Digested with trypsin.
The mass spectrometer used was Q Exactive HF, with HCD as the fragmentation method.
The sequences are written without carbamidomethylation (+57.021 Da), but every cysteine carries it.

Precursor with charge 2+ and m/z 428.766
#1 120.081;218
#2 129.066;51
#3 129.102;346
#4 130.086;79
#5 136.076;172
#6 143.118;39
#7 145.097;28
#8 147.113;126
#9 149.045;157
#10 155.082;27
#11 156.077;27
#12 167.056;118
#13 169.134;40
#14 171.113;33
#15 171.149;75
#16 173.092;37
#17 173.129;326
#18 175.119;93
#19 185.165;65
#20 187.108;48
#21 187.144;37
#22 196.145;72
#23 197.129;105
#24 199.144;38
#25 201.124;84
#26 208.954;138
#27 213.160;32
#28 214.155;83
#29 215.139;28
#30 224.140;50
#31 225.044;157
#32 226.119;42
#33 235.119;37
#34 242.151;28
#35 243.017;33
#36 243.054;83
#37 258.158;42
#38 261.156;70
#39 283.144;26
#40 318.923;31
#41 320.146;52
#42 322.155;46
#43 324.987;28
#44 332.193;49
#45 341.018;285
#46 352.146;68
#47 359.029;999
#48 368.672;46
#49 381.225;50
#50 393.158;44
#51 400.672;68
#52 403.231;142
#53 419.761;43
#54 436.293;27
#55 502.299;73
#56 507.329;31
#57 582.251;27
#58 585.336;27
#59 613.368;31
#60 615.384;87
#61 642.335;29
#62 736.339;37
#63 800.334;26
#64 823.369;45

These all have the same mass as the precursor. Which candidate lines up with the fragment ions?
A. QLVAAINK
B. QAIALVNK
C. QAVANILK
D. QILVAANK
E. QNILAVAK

QILVAANK, option D.

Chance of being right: 0.99
Annotated peaks: {"y(1)": 147.113, "y(2)": 261.156, "y(3)": 332.193, "y(4)": 403.231, "y(5)": 502.299, "y(6)": 615.384, "b(2)": 242.151, "y(1)-H2O": 129.102, "y(1)-NH3": 130.086, "b(2)-H2O": 224.140, "b(4)-H2O": 436.293, "b(5)-H2O": 507.329, "a(2)": 214.155, "p-H2O²⁺": 419.761}